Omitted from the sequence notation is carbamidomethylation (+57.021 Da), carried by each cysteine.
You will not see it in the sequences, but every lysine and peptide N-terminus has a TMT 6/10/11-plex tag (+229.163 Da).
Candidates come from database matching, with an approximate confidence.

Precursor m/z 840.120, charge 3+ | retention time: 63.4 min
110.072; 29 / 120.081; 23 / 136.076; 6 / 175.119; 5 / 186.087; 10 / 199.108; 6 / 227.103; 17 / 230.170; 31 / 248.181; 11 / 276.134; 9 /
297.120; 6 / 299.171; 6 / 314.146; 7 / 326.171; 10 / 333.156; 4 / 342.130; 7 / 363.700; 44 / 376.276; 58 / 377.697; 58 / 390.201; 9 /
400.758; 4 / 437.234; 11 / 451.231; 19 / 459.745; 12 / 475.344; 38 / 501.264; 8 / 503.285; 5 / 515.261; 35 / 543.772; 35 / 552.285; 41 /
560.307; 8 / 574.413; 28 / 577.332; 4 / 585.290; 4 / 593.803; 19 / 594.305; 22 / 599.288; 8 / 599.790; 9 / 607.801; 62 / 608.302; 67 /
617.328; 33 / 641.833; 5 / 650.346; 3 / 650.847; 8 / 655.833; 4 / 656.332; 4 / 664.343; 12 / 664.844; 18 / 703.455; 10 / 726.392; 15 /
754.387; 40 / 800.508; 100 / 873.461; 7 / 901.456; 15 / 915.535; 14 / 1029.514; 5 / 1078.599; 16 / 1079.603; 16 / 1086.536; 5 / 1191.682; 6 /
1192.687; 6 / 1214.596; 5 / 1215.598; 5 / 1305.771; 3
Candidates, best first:
1. CLGGHFQGQLIYDPEVVK, very strong, 99%
PTMs: only the fixed ones | Elemental formula: C109[13C]8H182N26[15N]2O31S | Share of listed intensity explained: 82% | Backbone bonds with an ion: 17 of 17 | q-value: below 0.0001 | Precursor neutral mass: 2517.338 Da | Order taken from the database: none
Marked peaks: 110.072: H immonium | 120.081: F immonium | 136.076: Y immonium | 186.087: internal-QG | 199.108: internal-PE-CO | 227.103: internal-PE | 230.170: tag ion | 276.134: internal-FQ | 299.171: internal-GQL | 314.146: internal-QGQ | 326.171: internal-PEV | 333.156: internal-FQG | 342.130: internal-DPE | 376.276: y1 | 377.697: b5²⁺ | 390.201: b1 | 400.758: y5²⁺ | 451.231: b6²⁺ | 475.344: y2 | 503.285: b2 | 515.261: b7²⁺ | 543.772: b8²⁺ | 560.307: b3 | 574.413: y3 | 599.288: b9-NH3²⁺ | 599.790: b9-NH3²⁺ iso1 | 607.801: b9²⁺ | 608.302: b9²⁺ iso1 | 617.328: b4 | 655.833: b10-NH3²⁺ | 656.332: b10-NH3²⁺ iso1 | 664.343: b10²⁺ | 664.844: b10²⁺ iso1 | 703.455: y4 | 726.392: a5 | 754.387: b5 | 800.508: y5 | 873.461: a6 | 901.456: b6 | 915.535: y6 | 1029.514: b7 | 1078.599: y7 | 1079.603: y7 iso1 | 1086.536: b8 | 1191.682: y8 | 1192.687: y8 iso1 | 1214.596: b9 | 1215.598: b9 iso1

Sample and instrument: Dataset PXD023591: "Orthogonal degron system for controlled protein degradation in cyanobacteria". The sample is from Synechococcus elongatus PCC 7942 = FACHB-805. Conditions of this sample: strain: PCC 7942; method: TMT labelling, nanoLC-MS/MS Q Exactive HF-X, HCD DDA; mixed conditions: uninduced, 2 h induced, 4 h induced degron system (3 replicates each). Digested with trypsin.